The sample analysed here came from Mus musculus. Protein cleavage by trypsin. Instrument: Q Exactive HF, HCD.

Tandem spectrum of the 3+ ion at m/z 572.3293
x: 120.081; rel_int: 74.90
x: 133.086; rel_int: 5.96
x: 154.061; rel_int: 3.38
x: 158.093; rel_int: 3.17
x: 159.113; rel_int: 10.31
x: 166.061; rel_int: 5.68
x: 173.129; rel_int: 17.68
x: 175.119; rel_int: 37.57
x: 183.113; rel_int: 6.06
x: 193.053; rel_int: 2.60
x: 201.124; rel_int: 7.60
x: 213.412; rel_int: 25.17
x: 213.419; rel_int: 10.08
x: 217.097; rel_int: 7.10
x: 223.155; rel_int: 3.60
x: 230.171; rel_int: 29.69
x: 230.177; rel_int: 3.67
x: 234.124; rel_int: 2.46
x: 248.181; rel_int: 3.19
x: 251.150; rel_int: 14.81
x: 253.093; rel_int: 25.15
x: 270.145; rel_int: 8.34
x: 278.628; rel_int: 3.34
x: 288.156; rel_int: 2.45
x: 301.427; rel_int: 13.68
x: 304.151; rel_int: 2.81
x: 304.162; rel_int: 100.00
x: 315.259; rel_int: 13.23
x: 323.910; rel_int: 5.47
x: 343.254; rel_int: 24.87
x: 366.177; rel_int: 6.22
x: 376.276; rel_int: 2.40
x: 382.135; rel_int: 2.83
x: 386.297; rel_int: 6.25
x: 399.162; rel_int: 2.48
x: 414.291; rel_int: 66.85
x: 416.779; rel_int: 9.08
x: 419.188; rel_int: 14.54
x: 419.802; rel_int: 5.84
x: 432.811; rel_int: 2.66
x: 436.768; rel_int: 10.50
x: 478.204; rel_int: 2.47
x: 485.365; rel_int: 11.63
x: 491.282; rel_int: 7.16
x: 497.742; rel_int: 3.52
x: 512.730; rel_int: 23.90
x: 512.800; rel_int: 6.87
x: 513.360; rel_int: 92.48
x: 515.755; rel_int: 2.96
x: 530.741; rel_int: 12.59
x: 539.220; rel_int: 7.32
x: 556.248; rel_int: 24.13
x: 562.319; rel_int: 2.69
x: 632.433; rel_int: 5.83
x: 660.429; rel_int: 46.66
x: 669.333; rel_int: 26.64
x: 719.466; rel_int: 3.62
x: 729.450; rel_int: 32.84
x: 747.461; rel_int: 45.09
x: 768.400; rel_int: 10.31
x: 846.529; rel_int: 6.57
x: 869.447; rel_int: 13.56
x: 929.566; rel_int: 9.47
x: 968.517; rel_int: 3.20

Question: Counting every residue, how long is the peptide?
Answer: Number of residues: 13.

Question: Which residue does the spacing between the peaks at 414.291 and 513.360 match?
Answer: A difference of 99.069 is observed; it matches valine (V), residue mass 99.068.

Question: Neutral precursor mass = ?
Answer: 1713.966 Da, where the mass equals 3 times (m/z − 1.00728).

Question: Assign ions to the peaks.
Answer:
175.119 → y1
304.162 → y2
419.188 → y3
556.248 → y4
278.628 → y4^2
669.333 → y5
768.400 → y6
869.447 → y7
968.517 → y8
343.254 → b1
414.291 → b2
513.360 → b3
660.429 → b4
747.461 → b5
846.529 → b6
158.093 → y1-NH3
539.220 → y4-NH3
729.450 → b5-H2O
929.566 → b7-H2O
315.259 → a1
386.297 → a2
485.365 → a3
632.433 → a4
719.466 → a5
173.129 → internal-VT-CO
183.113 → internal-VT-H2O
201.124 → internal-VT
223.155 → internal-LH-CO
251.150 → internal-LH
253.093 → internal-HD
270.145 → internal-SVT-H2O
288.156 → internal-SVT
366.177 → internal-LHD
382.135 → internal-HDE
120.081 → immonium F
230.171 → whole tag

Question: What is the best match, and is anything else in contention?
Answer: [TMT6plex]-IAVFSVTVLHDER [very high, 99%]

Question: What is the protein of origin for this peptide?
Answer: Disco interacting protein 2 homolog C (Dip2c, E9PWR4), residues 828 to 840.

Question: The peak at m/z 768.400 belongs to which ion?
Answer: The ion y6 gives the peak at m/z 768.400; it corresponds to the last 6 residues (VLHDER), charge 1+.